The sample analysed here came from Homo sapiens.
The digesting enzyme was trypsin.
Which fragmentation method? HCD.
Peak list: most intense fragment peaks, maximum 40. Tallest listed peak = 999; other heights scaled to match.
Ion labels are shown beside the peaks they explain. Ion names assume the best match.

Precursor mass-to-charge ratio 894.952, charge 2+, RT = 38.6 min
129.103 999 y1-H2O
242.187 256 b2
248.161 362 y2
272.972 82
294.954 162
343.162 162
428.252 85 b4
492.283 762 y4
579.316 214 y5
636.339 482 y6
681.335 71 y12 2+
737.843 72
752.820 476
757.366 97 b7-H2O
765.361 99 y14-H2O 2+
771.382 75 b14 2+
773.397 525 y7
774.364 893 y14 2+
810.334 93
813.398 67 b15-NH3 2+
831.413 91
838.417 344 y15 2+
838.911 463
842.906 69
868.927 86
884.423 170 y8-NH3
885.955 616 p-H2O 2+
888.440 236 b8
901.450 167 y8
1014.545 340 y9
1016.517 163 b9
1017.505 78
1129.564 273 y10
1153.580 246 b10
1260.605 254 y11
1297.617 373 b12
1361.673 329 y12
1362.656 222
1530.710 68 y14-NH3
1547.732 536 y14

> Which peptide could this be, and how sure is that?
LKGETMDLQHGSPFTK [99%]

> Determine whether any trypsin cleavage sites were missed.
1 missed: after K2.

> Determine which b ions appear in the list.
b2, b4, b8, b9, b10, b12 and b14.

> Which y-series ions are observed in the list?
y2, y4, y5, y6, y7, y8, y9, y10, y11, y12, y14 and y15.